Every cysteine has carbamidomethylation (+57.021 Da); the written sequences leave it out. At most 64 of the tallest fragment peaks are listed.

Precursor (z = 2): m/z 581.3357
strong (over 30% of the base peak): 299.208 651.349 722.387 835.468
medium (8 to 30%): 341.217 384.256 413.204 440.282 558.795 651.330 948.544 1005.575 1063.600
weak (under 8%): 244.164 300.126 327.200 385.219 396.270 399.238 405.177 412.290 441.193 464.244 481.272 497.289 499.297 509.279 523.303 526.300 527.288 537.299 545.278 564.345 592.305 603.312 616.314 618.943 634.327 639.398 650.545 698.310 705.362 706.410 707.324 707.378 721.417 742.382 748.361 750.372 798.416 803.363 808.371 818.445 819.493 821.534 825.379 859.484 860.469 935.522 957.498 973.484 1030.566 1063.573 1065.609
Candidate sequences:
1. VGGILANNIYK [0.99]
PTMs: none
Cleavages seen: 6 of 10
Source protein: GDP-L-fucose synthase (fcl, A5FN44)
Measured neutral mass: 1160.657 Da
Order not shown by the fragments: V1-G2, N8-K11
Identified fragments: 299.208 a4, 327.200 b4, 341.217 int GGIL, 412.290 a5, 440.282 b5, 537.299 y4, 634.327 y5-NH3, 651.349 y5, 705.362 y6-NH3, 722.387 y6, 818.445 y7-NH3, 835.468 y7, 948.544 y8, 1005.575 y9

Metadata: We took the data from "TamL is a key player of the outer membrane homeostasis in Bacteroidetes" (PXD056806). Sample species: Flavobacterium johnsoniae. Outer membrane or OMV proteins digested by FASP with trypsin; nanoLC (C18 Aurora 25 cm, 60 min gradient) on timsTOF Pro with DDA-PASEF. Proteolytic enzyme: trypsin. Instrument used: timsTOF Pro.